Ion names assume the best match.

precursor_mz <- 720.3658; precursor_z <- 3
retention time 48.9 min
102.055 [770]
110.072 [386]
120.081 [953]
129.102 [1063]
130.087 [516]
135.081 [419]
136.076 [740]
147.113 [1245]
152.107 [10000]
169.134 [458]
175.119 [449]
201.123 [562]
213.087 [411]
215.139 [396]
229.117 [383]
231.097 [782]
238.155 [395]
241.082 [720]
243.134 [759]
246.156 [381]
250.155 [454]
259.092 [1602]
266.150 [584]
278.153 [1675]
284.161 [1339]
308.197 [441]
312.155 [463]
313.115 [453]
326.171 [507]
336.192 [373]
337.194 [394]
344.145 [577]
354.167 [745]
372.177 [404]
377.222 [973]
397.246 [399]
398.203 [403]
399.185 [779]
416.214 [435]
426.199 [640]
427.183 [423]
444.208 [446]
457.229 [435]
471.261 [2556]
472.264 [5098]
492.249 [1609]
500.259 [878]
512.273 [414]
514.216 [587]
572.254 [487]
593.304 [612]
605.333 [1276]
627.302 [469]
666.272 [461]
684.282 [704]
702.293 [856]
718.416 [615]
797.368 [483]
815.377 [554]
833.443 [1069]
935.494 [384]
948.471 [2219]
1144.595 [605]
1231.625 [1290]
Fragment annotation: [(147.113, "y1+ +K"), (278.153, "y2+ +M"), (377.222, "y3+ +V"), (492.249, "y4+ +D"), (605.333, "y5+ +I"), (718.416, "y6+ +I"), (833.443, "y7+ +D"), (948.471, "y8+ +D"), (1144.595, "y9+ +K(+68.03)"), (1231.625, "y10+ +S"), (259.092, "b2+ +EE"), (372.177, "b3+ +I"), (702.293, "b7+"), (815.377, "b8+ +I"), (129.102, "y1-H2O+"), (130.087, "y1-NH3+"), (241.082, "b2-H2O+"), (354.167, "b3-H2O+"), (684.282, "b7-H2O+"), (797.368, "b8-H2O+"), (102.055, "a1+"), (231.097, "a2+"), (344.145, "DDI internal"), (397.246, "LSK(+68.03) internal"), (399.185, "SK(+68.03)D internal"), (427.183, "K(+68.03)DD internal"), (457.229, "DDII internal"), (512.273, "LSK(+68.03)D internal"), (514.216, "SK(+68.03)DD internal")]
Best candidate: EEIEGSGILSK(+68.03)DDIIDVMK
Match probability: 99%
Mods: crotonylation on K11 | Precursor mass error: +1.9 ppm | Share of listed intensity explained: 42% | Backbone bonds with an ion: 14 of 18 | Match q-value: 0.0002 | Protein: DNA-directed RNA polymerase subunit beta (rpoB, P0A8V4) | Protein positions: 412-430 | Residues the ladder does not order: E4-G7

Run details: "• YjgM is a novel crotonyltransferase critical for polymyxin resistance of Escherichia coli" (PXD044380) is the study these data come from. The sample was sourced from Escherichia coli. Conditions of this sample: material: whole-cell protein; genotype: wild type; extract: crotonyl-lysine peptide enrichment. The protein sample was treated with trypsin for digestion. Fragmentation was carried out by HCD, with Q Exactive as the instrument.